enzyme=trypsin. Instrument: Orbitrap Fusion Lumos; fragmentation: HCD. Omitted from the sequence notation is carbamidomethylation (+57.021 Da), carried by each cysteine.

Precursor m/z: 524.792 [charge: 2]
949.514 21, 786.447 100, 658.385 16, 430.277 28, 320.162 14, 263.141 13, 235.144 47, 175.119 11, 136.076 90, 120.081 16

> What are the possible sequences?
VYGALDAALR
Assignment confidence: secure
Alternatives: none in contention

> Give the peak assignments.
786.447 = y8; 136.076 = immonium Y; 235.144 = a2; 430.277 = y4; 949.514 = y9; 658.385 = y6; 320.162 = b3; 263.141 = b2; 175.119 = y1

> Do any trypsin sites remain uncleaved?
No site was missed.